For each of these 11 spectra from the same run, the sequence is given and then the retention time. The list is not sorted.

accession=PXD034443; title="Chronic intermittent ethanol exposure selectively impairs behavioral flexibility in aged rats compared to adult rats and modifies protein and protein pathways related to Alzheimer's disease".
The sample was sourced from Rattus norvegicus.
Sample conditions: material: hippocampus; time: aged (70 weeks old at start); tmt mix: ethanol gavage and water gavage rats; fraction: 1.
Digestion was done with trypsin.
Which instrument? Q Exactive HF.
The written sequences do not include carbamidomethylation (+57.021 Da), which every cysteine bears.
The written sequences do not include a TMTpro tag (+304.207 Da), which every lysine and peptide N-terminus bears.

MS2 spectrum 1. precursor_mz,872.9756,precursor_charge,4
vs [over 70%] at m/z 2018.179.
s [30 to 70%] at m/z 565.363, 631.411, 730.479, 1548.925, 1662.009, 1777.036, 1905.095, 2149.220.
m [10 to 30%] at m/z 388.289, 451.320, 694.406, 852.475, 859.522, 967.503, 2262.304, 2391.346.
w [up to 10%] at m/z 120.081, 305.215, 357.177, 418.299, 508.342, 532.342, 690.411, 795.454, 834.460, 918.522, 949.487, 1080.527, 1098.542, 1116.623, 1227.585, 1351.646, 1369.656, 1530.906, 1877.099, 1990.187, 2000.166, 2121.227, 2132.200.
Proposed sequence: LNVVEQEKIDQLMIEMDGTENK
P(correct): 0.99
Peak assignments: 305.215 (intact tag), 357.177 (VEQ internal), 418.299 (b1), 451.320 (y1), 532.342 (b2), 565.363 (y2), 631.411 (b3), 690.411 (QEK internal), 694.406 (y3), 730.479 (b4), 795.454 (y4), 834.460 (y5-18), 852.475 (y5), 859.522 (b5), 949.487 (y6-18), 967.503 (y6), 1080.527 (y7-18), 1098.542 (y7), 1116.623 (b7), 1227.585 (y8), 1530.906 (b8-18), 1548.925 (b8), 1662.009 (b9), 1777.036 (b10), 1877.099 (a11), 1905.095 (b11), 1990.187 (a12), 2000.166 (b12-18), 2018.179 (b12), 2121.227 (a13), 2132.200 (b13-17), 2149.220 (b13), 2262.304 (b14), 2391.346 (b15)
RT (min): 92.7

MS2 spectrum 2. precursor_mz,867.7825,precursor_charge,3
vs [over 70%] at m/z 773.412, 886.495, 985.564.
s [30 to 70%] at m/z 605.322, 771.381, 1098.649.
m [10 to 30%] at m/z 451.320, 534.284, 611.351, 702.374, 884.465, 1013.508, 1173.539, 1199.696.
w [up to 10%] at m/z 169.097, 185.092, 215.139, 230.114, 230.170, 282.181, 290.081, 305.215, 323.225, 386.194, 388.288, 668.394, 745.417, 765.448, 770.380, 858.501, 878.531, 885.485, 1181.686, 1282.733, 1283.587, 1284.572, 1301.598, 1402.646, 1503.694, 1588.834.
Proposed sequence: NDAPALVITTQCEICCK
P(correct): 0.99
Peak assignments: 169.097 (AP internal), 215.139 (IT internal), 230.114 (TQ internal), 282.181 (PAL internal), 290.081 (CE internal), 305.215 (intact tag), 386.194 (y3^2), 451.320 (y1), 534.284 (b2), 605.322 (b3), 611.351 (y2), 702.374 (b4), 745.417 (a5), 771.381 (y3), 773.412 (b5), 858.501 (a6), 884.465 (y4), 886.495 (b6), 985.564 (b7), 1013.508 (y5), 1098.649 (b8), 1173.539 (y6), 1181.686 (b9-18), 1199.696 (b9), 1282.733 (b10-18), 1283.587 (y7-18), 1284.572 (y7-17), 1301.598 (y7), 1402.646 (y8), 1503.694 (y9), 1588.834 (b12)
RT (min): 74.3

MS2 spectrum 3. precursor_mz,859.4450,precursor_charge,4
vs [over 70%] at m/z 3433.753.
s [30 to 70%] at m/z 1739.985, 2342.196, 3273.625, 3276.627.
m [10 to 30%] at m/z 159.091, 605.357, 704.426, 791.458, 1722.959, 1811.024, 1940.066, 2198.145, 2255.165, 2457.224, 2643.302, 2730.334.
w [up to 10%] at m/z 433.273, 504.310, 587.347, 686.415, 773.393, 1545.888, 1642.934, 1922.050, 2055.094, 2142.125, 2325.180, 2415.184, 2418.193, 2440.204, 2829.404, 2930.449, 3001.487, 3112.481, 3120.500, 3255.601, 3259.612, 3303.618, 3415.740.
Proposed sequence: QATVSWDSGGSDEAPPKPSRPGYPSPR
P(correct): 0.99
Peak assignments: 159.091 (imm. W), 433.273 (b1), 504.310 (b2), 587.347 (b3-18), 605.357 (b3), 686.415 (b4-18), 704.426 (b4), 773.393 (y7), 791.458 (b5), 1545.888 (y11), 1642.934 (y12), 1722.959 (y13-17), 1739.985 (y13), 1811.024 (y14), 1922.050 (y15-18), 1940.066 (y15), 2055.094 (y16), 2142.125 (y17), 2325.180 (y20-18), 2440.204 (y21-18)
RT (min): 47.1

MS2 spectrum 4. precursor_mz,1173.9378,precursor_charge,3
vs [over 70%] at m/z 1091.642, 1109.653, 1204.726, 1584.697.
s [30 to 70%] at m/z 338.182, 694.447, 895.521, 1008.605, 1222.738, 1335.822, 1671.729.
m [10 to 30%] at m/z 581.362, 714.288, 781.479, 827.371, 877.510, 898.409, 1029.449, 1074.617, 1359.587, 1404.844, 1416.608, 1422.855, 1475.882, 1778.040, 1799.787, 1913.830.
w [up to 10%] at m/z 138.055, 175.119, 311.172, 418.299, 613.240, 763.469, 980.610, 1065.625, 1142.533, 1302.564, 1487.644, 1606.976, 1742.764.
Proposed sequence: LYLSNLTLISAINGASPAGGCLMALTCDYR
P(correct): 0.99
Peak assignments: 175.119 (y1), 338.182 (y2), 418.299 (b1), 581.362 (b2), 613.240 (y4), 694.447 (b3), 714.288 (y5), 763.469 (b4-18), 781.479 (b4), 827.371 (y6), 877.510 (b5-18), 895.521 (b5), 898.409 (y7), 980.610 (a6), 1008.605 (b6), 1029.449 (y8), 1091.642 (b7-18), 1109.653 (b7), 1142.533 (y9), 1204.726 (b8-18), 1222.738 (b8), 1302.564 (y10), 1335.822 (b9), 1359.587 (y11), 1404.844 (b10-18), 1416.608 (y12), 1422.855 (b10), 1475.882 (b11-18), 1487.644 (y13), 1584.697 (y14), 1606.976 (b12), 1671.729 (y15), 1742.764 (y16), 1778.040 (b14), 1799.787 (y17), 1913.830 (y18)
RT (min): 105.5

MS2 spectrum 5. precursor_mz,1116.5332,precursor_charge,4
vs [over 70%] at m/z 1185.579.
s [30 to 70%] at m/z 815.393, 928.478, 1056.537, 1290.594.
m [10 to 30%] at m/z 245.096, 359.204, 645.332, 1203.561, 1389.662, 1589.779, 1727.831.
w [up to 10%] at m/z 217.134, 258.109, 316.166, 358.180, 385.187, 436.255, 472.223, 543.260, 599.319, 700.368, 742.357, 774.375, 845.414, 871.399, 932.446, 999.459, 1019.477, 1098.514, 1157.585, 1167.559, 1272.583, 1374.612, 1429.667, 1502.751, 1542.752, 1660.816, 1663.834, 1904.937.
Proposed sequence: MYTDIQEPM[Oxidation]LNAAQEQFGGNPFASLVSSPSSAEGTQPSR
P(correct): 0.99
Peak assignments: 245.096 (PM[Oxidation] internal), 258.109 (QE internal), 316.166 (PFA internal), 358.180 (PM[Oxidation]L internal), 359.204 (y3), 436.255 (b1), 472.223 (PM[Oxidation]LN internal), 543.260 (PM[Oxidation]LNA internal), 599.319 (b2), 645.332 (y6), 700.368 (b3), 774.375 (y7), 815.393 (b4), 845.414 (y8), 928.478 (b5), 932.446 (y9), 1019.477 (y10), 1056.537 (b6), 1098.514 (y11-18), 1157.585 (a7), 1167.559 (b7-18), 1185.579 (b7), 1203.561 (y12), 1272.583 (y13-18), 1290.594 (y13), 1389.662 (y14), 1429.667 (b9), 1502.751 (y15), 1542.752 (b10), 1589.779 (y16), 1660.816 (y17), 1663.834 (b12-64), 1727.831 (b12), 1904.937 (y19)
RT (min): 95.5

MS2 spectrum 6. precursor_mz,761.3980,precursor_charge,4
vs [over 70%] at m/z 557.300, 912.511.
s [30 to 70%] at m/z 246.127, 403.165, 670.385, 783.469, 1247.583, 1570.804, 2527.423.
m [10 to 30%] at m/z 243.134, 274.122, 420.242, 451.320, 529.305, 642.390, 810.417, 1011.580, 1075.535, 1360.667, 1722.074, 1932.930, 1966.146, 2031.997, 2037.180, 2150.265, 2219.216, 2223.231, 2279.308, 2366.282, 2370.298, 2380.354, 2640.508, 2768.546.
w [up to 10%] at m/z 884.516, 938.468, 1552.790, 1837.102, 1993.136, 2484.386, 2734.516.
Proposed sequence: DHIIEVVGSSMPLIGDHQDEDK
P(correct): 0.99
Peak assignments: 243.134 (IE internal), 403.165 (SSMP internal), 420.242 (b1), 451.320 (y1), 529.305 (a2), 557.300 (b2), 642.390 (a3), 670.385 (b3), 783.469 (b4), 810.417 (y4), 884.516 (a5), 912.511 (b5), 938.468 (y5), 1011.580 (b6), 1075.535 (y6), 1247.583 (y8), 1360.667 (y9), 1552.790 (y11-18), 1570.804 (y11), 1932.930 (y15), 2031.997 (y16)
RT (min): 75.0

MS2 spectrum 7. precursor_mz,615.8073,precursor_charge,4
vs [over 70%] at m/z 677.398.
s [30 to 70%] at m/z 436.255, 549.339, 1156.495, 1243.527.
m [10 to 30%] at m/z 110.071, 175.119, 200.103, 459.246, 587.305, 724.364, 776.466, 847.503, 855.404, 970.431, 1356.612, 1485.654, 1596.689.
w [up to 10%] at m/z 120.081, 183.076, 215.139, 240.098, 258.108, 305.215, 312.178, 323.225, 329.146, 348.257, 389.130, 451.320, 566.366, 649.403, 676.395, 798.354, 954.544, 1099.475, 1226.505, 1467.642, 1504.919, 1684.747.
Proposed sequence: MLQVAQELSGEDMHQFHR
P(correct): 0.99
Peak assignments: 110.071 (imm. H), 120.081 (imm. F), 175.119 (y1), 200.103 (AQ internal), 240.098 (QE-18 internal), 258.108 (QE internal), 305.215 (intact tag), 312.178 (y2), 329.146 (AQE internal), 389.130 (SGED internal), 436.255 (b1), 459.246 (y3), 549.339 (b2), 587.305 (y4), 649.403 (a3), 677.398 (b3), 724.364 (y5), 776.466 (b4), 798.354 (y13-18^2), 847.503 (b5), 855.404 (y6), 970.431 (y7), 1099.475 (y8), 1156.495 (y9), 1226.505 (y10-17), 1243.527 (y10), 1356.612 (y11), 1467.642 (y12-18), 1485.654 (y12), 1596.689 (y13-17), 1684.747 (y14)
RT (min): 69.5

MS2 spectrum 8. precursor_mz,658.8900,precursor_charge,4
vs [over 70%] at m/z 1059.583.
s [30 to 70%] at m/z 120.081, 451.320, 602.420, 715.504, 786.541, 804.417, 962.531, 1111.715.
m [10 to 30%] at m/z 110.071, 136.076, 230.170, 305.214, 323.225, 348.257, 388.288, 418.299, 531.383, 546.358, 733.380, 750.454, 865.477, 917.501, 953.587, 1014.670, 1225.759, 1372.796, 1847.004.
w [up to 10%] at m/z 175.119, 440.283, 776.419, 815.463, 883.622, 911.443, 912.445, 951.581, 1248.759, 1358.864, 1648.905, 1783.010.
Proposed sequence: ILALAPTFEM[Oxidation]NPMKK
P(correct): 0.99
Peak assignments: 120.081 (imm. F), 305.214 (intact tag), 418.299 (b1), 451.320 (y1), 531.383 (b2), 602.420 (b3), 715.504 (b4), 786.541 (b5), 883.622 (y2), 1014.670 (y3), 1111.715 (y4), 1225.759 (y5), 1372.796 (y6), 1648.905 (y8), 1783.010 (y10-64), 1847.004 (y10)
RT (min): 83.4

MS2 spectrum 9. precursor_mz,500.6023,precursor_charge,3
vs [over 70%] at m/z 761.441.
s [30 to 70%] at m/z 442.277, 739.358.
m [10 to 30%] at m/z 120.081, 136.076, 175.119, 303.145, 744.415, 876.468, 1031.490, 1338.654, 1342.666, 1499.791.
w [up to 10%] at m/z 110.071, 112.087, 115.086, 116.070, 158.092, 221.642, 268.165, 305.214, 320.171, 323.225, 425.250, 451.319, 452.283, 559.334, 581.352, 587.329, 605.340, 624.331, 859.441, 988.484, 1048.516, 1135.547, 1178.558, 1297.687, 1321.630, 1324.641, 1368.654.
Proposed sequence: FGDDYRPGLR
P(correct): 0.99
Peak assignments: 112.087 (imm. R-17), 120.081 (imm. F), 136.076 (imm. Y), 158.092 (y1-17), 175.119 (y1), 221.642 (y4^2), 268.165 (PGL internal), 305.214 (intact tag), 320.171 (YR internal), 425.250 (y4-17), 442.277 (y4), 452.283 (b1), 581.352 (y5-17), 624.331 (b3), 739.358 (b4), 744.415 (y6-17), 761.441 (y6), 859.441 (y7-17), 876.468 (y7), 1031.490 (y9-17), 1048.516 (y9), 1499.791 (parent)
RT (min): 42.8

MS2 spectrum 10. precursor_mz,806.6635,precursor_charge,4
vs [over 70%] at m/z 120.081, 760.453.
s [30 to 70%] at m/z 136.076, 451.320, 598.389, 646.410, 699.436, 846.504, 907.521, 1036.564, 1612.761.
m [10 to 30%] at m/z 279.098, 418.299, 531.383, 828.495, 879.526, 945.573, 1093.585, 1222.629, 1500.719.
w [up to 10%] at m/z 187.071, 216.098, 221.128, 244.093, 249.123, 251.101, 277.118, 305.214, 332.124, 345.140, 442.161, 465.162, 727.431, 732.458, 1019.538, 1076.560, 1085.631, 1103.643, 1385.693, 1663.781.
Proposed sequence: LIDNFEGEYDYITNEGTVFTFK
P(correct): 0.99
Peak assignments: 120.081 (imm. F), 136.076 (imm. Y), 187.071 (EG internal), 216.098 (TN internal), 221.128 (FT-28 internal), 244.093 (NE internal), 249.123 (FT internal), 251.101 (YD-28 internal), 277.118 (FE internal), 279.098 (YD internal), 305.214 (intact tag), 345.140 (TNE internal), 418.299 (b1), 442.161 (YDY internal), 451.320 (y1), 465.162 (GEYD internal), 531.383 (b2), 598.389 (y2), 646.410 (b3), 699.436 (y3), 732.458 (a4), 760.453 (b4), 828.495 (y4-18), 846.504 (y4), 879.526 (a5), 907.521 (b5), 945.573 (y5), 1019.538 (b6-17), 1036.564 (b6), 1076.560 (b7-17), 1085.631 (y7-18), 1093.585 (b7), 1103.643 (y7), 1222.629 (b8), 1385.693 (b9), 1500.719 (b10), 1663.781 (b11)
RT (min): 102.4

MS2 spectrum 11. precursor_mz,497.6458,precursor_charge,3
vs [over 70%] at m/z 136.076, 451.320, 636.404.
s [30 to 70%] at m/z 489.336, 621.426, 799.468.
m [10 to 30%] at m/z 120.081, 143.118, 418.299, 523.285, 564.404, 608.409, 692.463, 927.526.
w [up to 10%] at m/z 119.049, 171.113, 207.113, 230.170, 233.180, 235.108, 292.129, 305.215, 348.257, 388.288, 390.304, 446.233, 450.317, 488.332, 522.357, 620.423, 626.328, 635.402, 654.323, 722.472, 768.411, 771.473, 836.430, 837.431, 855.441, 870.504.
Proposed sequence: IAFYAGLK
P(correct): 0.99
Peak assignments: 120.081 (imm. F), 136.076 (imm. Y), 143.118 (GL-28 internal), 171.113 (GL internal), 207.113 (YA-28 internal), 235.108 (YA internal), 292.129 (YAG internal), 305.215 (intact tag), 390.304 (a1), 418.299 (b1), 451.320 (y1), 489.336 (b2), 564.404 (y2), 608.409 (a3), 621.426 (y3), 636.404 (b3), 692.463 (y4), 771.473 (a4), 799.468 (b4), 870.504 (b5), 927.526 (b6)
RT (min): 79.0